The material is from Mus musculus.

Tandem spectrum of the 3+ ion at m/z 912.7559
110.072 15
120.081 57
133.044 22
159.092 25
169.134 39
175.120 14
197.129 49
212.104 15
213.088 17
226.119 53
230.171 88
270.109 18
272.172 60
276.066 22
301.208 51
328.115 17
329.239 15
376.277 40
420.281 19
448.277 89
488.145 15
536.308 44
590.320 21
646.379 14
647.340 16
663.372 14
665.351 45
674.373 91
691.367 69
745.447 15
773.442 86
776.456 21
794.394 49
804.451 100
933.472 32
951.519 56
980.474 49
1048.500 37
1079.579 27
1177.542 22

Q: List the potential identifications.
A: (tmt)-AFPEVC(cam)N(deam)ETM(ox)M(ox)ALWEEC(cam)K(tmt) (secure)

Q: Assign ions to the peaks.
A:
| m/z | ion |
|---|---|
| 674.373 | b4 |
| 448.277 | b2 |
| 230.171 | cleaved tag |
| 773.442 | b5 |
| 120.081 | immonium F |
| 301.208 | b1 |
| 980.474 | y5 |
| 794.394 | y4 |
| 665.351 | y3 |
| 536.308 | y2 |
| 376.277 | y1 |
| 1048.500 | b7 |
| 933.472 | b6 |
| 159.092 | immonium W |
| 133.044 | immonium C(cam) |
| 276.066 | int. C(cam)N(deam) |
| 1177.542 | b8 |
| 420.281 | a2 |
| 647.340 | y3-H2O |
| 745.447 | a5 |
| 646.379 | a4 |

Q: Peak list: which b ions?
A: b1, b2, b4, b5, b6, b7 and b8.

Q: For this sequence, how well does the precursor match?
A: The calculated m/z comes out at 912.7525, for an error of +3.7 ppm.

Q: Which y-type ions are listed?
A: y1, y2, y3, y4 and y5.

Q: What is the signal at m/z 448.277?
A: For m/z 448.277, the assignment is b2: the first 2 residues (AF), charge 1+.